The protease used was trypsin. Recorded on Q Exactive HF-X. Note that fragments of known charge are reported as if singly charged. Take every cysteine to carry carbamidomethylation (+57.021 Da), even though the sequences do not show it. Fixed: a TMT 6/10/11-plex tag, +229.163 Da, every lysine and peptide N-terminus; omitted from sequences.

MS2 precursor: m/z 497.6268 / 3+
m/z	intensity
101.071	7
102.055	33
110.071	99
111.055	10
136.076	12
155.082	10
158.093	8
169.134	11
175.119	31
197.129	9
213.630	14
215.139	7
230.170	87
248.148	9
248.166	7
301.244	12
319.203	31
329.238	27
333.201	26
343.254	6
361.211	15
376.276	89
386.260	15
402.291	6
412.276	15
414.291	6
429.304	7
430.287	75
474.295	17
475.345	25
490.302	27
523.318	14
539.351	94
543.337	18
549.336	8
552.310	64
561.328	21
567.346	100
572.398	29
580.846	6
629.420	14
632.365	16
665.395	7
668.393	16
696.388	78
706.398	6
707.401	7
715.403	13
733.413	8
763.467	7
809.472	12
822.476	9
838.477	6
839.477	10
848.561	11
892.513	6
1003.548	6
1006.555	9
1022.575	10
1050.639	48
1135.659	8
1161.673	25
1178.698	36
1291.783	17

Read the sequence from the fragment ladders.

From precursor m/z 497.6268 and charge 3+, the neutral mass comes to 1489.859 Da.

y series, reading in from the C-terminus, initial value water plus a proton (19.018):
y1 376.276: +357.258 = K(+229.16)
y2 475.345: +99.069 = V
y3 572.398: +97.053 = P
y4 629.420: +57.022 = G
Spacing between the final y ion and MH+: 861.45 = residues not identified by this step

b ions: N-terminus first, starting mass one proton (1.007):
b1 361.211: +360.204 = M with the terminal +229.16
b2 474.295: +113.084 = L/I
b3 561.328: +87.033 = S
b4 632.365: +71.037 = A
b5 733.413: +101.048 = T

Given the precursor mass, the b ion at 733.413 and the y ion at 629.420 break bonds that are 129.04 apart: E

The matching sequence is MISATEGPVK, which has a calculated mass of 1489.858 Da. Note that the steps do not separate L from I.

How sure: 99%
Assignments: 376.276 = y1 | 230.170 = whole tag | 102.055 = Imm-E | 572.398 = y3 | 475.345 = y2 | 561.328 = b3 | 474.295 = b2 | 632.365 = b4 | 361.211 = b1 | 629.420 = y4 | 715.403 = b5-H2O | 733.413 = b5